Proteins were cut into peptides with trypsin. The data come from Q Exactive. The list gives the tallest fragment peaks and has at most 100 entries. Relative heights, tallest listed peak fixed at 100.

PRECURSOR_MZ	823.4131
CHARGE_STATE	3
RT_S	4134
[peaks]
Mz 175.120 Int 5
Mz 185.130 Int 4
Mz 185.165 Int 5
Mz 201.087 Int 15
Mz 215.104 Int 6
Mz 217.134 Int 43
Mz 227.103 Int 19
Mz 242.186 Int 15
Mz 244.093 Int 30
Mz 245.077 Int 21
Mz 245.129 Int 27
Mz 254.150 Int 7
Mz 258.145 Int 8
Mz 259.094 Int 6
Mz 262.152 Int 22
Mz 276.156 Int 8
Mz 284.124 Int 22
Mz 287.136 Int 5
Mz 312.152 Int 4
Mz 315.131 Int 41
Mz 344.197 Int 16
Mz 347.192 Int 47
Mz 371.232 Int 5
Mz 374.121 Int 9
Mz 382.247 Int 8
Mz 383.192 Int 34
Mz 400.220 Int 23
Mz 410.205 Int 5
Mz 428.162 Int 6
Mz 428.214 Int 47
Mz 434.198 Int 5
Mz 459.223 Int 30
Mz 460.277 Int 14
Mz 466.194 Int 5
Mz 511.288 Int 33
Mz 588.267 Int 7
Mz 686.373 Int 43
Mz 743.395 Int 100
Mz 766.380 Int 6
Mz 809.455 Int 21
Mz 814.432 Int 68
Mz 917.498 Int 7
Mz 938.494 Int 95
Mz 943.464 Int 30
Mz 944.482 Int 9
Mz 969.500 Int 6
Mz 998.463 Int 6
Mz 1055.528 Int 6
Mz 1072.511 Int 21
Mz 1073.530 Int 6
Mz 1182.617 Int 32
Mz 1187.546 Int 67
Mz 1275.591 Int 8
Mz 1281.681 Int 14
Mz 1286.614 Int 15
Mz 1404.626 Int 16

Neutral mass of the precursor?
First m/z − 1.00728, then × 3: 2467.217 Da.

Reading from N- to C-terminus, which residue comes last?
Lysine, i.e. K.

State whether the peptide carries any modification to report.
No modifications to list.

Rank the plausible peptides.
GGEALKPGVEPFVDEEAGPEIAEK, probability 99%

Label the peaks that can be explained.
internal-AL at 185.130 | internal-EA at 201.087 | internal-VD at 215.104 | internal-PF-CO at 217.134 | internal-EP at 227.103 | internal-LK at 242.186 | b(3) at 244.093 | internal-DE at 245.077 | internal-PF at 245.129 | internal-PGV at 254.150 | y(2)-H2O at 258.145 | internal-EE at 259.094 | y(2) at 276.156 | internal-GPE at 284.124 | a(4) at 287.136 | b(4) at 315.131 | internal-PFV at 344.197 | y(3) at 347.192 | internal-DEE at 374.121 | internal-KPGV at 382.247 | internal-PGVE at 383.192 | a(5) at 400.220 | b(5)-H2O at 410.205 | b(5) at 428.214 | internal-PFVD at 459.223 | y(4) at 460.277 | internal-PFVDE at 588.267 | y(6) at 686.373 | y(7) at 743.395 | b(9) at 809.455 | y(8) at 814.432 | b(10) at 938.494 | y(10) at 1072.511 | b(12) at 1182.617 | y(11) at 1187.546 | b(13) at 1281.681 | y(12) at 1286.614